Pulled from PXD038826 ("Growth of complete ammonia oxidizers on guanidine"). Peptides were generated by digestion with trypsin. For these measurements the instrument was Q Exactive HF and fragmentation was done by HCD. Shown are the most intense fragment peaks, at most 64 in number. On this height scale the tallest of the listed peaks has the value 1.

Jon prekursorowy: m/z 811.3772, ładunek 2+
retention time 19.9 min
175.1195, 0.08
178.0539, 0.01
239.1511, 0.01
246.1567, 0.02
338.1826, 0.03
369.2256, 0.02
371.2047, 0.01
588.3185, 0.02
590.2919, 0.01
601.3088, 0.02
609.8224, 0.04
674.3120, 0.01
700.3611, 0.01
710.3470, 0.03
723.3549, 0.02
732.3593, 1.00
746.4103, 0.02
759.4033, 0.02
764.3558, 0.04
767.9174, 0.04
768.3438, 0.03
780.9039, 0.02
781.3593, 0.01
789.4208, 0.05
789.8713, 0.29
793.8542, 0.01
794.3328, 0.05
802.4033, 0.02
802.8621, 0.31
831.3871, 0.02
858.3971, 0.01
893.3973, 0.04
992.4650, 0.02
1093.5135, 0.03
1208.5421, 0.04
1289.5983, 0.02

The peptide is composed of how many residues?
It has 15 residues.

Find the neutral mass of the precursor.
Evaluating 2 × (m/z − 1.00728) gives 1620.740 Da.

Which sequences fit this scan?
[Carbamyl]-DVRDTVESSGGATER
Probability correct: 85%
Other possibilities: -

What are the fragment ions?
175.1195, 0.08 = y1
178.0539, 0.01 = n/a
239.1511, 0.01 = n/a
246.1567, 0.02 = n/a
338.1826, 0.03 = n/a
369.2256, 0.02 = n/a
371.2047, 0.01 = internal VRD
588.3185, 0.02 = n/a
590.2919, 0.01 = y6
601.3088, 0.02 = n/a
609.8224, 0.04 = n/a
674.3120, 0.01 = y13-NH3²⁺
700.3611, 0.01 = n/a
710.3470, 0.03 = n/a
723.3549, 0.02 = y14-H2O²⁺
732.3593, 1.00 = y14²⁺
746.4103, 0.02 = n/a
759.4033, 0.02 = n/a
764.3558, 0.04 = y8
767.9174, 0.04 = n/a
768.3438, 0.03 = n/a
780.9039, 0.02 = n/a
781.3593, 0.01 = n/a
789.4208, 0.05 = n/a
789.8713, 0.29 = n/a
793.8542, 0.01 = n/a
794.3328, 0.05 = n/a
802.4033, 0.02 = n/a
802.8621, 0.31 = parent-NH3²⁺
831.3871, 0.02 = n/a
858.3971, 0.01 = b7
893.3973, 0.04 = y9
992.4650, 0.02 = y10
1093.5135, 0.03 = y11
1208.5421, 0.04 = y12
1289.5983, 0.02 = n/a

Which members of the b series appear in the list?
b7.